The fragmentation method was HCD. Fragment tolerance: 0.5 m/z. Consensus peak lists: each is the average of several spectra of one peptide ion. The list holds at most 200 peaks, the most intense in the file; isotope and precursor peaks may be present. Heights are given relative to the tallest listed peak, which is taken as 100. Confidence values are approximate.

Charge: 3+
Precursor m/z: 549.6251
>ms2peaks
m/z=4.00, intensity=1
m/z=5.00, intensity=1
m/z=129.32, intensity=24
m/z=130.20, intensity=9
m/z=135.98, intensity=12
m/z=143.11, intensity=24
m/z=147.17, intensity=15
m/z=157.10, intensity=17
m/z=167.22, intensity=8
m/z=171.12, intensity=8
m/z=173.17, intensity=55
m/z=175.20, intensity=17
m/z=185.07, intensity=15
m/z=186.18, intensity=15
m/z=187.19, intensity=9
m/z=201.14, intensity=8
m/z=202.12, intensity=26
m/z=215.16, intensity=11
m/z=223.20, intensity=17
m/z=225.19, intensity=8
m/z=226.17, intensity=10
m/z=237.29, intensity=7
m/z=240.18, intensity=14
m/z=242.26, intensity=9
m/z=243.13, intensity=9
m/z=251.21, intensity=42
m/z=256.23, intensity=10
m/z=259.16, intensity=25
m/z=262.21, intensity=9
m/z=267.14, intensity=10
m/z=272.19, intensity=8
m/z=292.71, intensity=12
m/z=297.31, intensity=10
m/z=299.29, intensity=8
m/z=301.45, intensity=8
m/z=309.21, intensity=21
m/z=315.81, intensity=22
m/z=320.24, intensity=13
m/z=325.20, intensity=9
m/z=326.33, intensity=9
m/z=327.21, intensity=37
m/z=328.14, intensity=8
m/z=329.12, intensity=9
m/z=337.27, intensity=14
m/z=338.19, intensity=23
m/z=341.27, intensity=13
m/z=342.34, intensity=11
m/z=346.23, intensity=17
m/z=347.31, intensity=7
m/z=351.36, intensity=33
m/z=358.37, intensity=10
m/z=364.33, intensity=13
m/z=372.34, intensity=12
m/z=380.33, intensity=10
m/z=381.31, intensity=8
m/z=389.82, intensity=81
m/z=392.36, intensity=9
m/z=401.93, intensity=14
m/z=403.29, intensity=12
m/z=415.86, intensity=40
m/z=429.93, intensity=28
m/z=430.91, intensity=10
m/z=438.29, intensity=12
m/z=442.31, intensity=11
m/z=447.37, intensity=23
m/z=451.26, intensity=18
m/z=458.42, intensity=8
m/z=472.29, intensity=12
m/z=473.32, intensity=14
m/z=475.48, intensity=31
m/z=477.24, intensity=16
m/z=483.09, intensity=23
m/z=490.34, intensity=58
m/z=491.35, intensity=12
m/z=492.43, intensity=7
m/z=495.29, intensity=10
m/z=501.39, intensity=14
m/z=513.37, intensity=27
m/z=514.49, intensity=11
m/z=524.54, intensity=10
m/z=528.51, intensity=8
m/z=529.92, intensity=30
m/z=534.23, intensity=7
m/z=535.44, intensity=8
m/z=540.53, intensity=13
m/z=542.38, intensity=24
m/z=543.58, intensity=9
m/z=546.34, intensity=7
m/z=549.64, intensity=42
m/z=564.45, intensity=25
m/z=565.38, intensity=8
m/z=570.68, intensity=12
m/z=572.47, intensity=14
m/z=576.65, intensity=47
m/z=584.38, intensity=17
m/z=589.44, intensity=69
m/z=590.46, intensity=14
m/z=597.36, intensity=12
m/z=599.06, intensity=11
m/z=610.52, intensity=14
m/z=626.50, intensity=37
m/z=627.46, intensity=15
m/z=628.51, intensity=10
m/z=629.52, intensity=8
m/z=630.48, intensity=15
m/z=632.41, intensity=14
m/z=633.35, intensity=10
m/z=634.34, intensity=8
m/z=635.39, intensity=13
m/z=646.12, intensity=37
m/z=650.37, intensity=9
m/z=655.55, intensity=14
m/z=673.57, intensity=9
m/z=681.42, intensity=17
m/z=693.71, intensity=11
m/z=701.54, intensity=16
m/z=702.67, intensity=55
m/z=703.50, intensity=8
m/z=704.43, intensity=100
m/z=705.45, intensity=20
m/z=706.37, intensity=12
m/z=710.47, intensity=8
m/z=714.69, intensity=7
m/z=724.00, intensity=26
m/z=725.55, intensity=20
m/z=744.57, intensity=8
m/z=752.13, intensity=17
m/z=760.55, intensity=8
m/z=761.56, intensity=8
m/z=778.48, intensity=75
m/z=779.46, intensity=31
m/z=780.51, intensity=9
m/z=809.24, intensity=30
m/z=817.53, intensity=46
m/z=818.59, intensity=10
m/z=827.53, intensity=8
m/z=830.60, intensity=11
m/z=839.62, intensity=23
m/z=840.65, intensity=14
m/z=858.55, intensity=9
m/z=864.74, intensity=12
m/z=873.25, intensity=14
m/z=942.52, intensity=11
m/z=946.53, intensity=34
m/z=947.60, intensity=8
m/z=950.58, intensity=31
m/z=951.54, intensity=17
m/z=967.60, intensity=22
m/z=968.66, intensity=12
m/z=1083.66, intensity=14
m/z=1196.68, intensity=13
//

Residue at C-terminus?
R, that is, arginine.

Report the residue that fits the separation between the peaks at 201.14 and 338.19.
A difference of 137.05 is observed; it matches histidine (H), residue mass 137.06.

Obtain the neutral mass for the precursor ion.
1645.853 Da, from (m/z − 1.00728) × 3.

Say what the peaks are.
175.20  y1 +R
403.29  y3 +NN
490.34  y4 +S
589.44  y5 +V
704.43  y6 +D
817.53  y7 +I
946.53  y8 +E
1083.66  y9 +H
542.38  y9^2+
1196.68  y10 +L
599.06  y10^2+
655.55  y11^2+ +L
724.00  y12^2+ +H
201.14  b2 +SL
338.19  b3 +H
451.26  b4 +L
564.45  b5 +L
701.54  b6 +H
351.36  b6^2+
830.60  b7 +E
415.86  b7^2+
529.92  b9^2+ +ID
272.19  y2-NH3
473.32  y4-NH3
320.24  b3-H2O
546.34  b5-H2O
173.17  a2
472.29  y4-H2O or b8^2+
491.35  y4 M+1
565.38  b5 M+1
590.46  y5 M+1
705.45  y6 M+1
818.59  y7 M+1
947.60  y8 M+1

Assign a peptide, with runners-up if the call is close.
SLHLLHEIDVSNNR
Assignment confidence: 99%

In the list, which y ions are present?
y1, y3, y4, y5, y6, y7, y8, y9, y10, y11 and y12.

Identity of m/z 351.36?
The peak at m/z 351.36 is assigned to b6^2+, which represents the first 6 residues (SLHLLH), charge 2+.

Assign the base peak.
m/z 704.43, ion y6, the last 6 residues (DVSNNR), charge 1+.